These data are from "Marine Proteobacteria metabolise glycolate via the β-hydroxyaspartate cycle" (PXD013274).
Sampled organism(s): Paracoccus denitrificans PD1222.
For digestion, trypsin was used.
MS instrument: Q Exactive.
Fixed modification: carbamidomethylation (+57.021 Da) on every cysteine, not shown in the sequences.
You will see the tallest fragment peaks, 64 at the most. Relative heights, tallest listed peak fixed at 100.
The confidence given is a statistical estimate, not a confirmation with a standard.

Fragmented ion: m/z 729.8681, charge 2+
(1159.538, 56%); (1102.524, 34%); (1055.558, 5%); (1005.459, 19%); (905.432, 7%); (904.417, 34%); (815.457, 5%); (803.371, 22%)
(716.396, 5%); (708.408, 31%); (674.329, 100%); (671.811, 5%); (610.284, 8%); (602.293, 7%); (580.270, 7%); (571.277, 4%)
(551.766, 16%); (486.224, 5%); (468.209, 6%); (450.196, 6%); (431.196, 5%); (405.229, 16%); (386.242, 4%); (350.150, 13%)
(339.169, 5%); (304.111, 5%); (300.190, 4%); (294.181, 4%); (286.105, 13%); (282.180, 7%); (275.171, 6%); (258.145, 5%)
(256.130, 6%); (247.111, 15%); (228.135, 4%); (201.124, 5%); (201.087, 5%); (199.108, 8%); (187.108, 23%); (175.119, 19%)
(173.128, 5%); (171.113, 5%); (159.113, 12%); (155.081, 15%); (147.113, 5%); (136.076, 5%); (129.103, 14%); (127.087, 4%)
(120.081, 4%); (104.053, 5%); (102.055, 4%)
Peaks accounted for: 102.055 = Imm-E, 104.053 = Imm-M, 127.087 = GP-CO internal, 155.081 = GP internal, 159.113 = a2, 171.113 = IG internal, 173.128 = SI-CO internal, 175.119 = y1, 187.108 = b2, 199.108 = PT internal, 201.124 = SI internal, 256.130 = GPT internal, 258.145 = SIG internal, 282.180 = b3-H2O, 300.190 = b3, 405.229 = y3, 551.766 = y10²⁺, 571.277 = y11-H2O²⁺, 580.270 = y11²⁺, 671.811 = y13-NH3²⁺, 674.329 = y6, 803.371 = y7, 904.417 = y8, 1005.459 = y9, 1102.524 = y10, 1159.538 = y11
Best candidate: VSIGPTTEPGDVMR (firm, 99%)
Mods: none
Intensity explained: 70%
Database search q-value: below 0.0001
Protein match: Cysteine desulfurase (Pden_3963, A1B935)
Location: 317-330
Neutral mass: 1457.722 Da
Residues the ladder does not order: V1-S2, P9-D11, V12-M13